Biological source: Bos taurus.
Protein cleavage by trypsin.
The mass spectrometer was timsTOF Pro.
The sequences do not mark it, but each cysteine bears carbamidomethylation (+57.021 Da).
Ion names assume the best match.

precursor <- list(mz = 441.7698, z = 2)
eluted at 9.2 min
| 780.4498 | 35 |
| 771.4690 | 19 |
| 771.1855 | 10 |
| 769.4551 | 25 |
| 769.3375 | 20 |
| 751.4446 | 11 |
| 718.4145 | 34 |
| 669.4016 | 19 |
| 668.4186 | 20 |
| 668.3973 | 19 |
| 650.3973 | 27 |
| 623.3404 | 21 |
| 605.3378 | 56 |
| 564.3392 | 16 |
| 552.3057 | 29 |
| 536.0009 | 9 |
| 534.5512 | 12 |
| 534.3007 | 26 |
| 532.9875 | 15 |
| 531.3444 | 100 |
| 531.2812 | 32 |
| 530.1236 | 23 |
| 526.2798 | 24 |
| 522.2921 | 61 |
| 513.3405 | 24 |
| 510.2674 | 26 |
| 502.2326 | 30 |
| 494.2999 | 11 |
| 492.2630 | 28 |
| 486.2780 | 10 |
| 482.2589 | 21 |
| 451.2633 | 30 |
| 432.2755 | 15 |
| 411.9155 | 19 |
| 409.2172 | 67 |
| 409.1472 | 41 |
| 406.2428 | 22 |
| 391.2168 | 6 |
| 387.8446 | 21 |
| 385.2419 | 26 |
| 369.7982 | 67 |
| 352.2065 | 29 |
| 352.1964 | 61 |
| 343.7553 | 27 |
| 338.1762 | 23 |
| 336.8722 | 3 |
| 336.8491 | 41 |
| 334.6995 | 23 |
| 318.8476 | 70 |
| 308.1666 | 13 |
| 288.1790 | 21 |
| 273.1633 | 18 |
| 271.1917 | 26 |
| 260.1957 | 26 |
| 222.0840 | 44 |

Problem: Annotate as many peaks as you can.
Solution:
- 260.1957: y2
- 334.6995: y6^2
- 352.1964: b3
- 385.2419: internal-VTAL
- 409.2172: internal-HVTA
- 432.2755: y4
- 451.2633: b4
- 513.3405: y5-H2O
- 531.3444: y5
- 534.3007: b5-H2O
- 552.3057: b5
- 605.3378: b6-H2O
- 623.3404: b6
- 650.3973: y6-H2O
- 668.4186: y6
- 718.4145: b7-H2O
- 751.4446: y7-H2O
- 769.4551: y7

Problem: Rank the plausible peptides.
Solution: LTHVTALK
ID confidence: confident, 99%

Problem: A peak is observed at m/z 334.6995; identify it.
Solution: Peak at m/z 334.6995, assigned y6^2: the last 6 residues (HVTALK), charge 2+.

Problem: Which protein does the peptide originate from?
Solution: Glycerophosphocholine phosphodiesterase GPCPD1 (GPCPD1, E1BGB9), residues 410 to 417.